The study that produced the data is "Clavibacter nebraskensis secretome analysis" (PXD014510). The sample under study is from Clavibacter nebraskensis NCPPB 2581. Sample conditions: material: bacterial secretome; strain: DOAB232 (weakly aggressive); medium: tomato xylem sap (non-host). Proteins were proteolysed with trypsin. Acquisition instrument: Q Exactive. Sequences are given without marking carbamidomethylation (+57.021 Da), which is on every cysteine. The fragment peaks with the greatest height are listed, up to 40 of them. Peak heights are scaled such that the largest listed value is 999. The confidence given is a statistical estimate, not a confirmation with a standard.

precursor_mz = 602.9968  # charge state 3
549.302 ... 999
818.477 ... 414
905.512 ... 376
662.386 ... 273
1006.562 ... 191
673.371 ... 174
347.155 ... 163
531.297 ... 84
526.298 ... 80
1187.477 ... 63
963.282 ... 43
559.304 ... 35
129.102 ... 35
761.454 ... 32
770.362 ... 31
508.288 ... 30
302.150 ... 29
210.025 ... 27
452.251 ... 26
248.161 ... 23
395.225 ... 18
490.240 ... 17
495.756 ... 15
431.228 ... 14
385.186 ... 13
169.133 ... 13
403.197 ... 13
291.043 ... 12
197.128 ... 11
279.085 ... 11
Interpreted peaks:
248.161  y2
395.225  y3
452.251  y4
549.302  y5
662.386  y6
761.454  y7
818.477  y8
905.512  y9
1006.562  y10
526.298  b6
673.371  b7
129.102  y1-H2O
531.297  y5-H2O
559.304  y11-NH3++
508.288  b6-H2O
169.133  int PV-CO
197.128  int PV
302.150  int PGF
403.197  int PGFT
431.228  int PVSF
Possible peptides: {"GGKPVSFQTSGVIPGFTK": 0.99}
Chemical formula: C83H131N21O24 | Precursor mass error: +0.5 ppm | Share of listed intensity explained: 88% | Backbone bonds with an ion: 11 of 17 | Protein: peptidylprolyl isomerase (CMN_02128, A0AAI8ZJG8) | Neutral mass: 1805.969 Da